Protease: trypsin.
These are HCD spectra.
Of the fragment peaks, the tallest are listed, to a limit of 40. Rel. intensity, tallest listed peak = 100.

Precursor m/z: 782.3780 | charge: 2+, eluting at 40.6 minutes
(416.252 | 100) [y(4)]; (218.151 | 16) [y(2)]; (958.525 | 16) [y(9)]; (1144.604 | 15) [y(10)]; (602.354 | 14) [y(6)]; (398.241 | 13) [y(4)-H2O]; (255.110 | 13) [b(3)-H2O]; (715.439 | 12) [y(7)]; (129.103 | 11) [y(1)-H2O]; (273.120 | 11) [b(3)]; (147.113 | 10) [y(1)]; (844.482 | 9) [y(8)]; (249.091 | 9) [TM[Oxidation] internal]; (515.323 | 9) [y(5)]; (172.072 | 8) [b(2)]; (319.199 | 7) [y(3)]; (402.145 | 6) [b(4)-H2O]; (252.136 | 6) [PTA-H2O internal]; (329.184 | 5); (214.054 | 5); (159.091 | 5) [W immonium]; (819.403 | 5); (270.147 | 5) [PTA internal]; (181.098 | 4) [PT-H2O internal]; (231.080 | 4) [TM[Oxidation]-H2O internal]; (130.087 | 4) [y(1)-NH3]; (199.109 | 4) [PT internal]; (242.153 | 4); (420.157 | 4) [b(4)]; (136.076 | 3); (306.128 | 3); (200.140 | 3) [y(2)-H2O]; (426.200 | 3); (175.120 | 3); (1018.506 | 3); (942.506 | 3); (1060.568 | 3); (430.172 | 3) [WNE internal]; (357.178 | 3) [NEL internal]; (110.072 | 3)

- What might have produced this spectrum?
  GNTM[Oxidation]WNELSVPTAK 99%

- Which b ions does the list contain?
  b2, b3 and b4.

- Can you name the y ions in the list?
  y1, y2, y3, y4, y5, y6, y7, y8, y9 and y10.

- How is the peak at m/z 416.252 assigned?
  The identity of the m/z 416.252 peak is y(4): the last 4 residues (PTAK), charge 1+.

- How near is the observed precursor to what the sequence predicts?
  Error +1.0 ppm vs. calculated m/z 782.3772.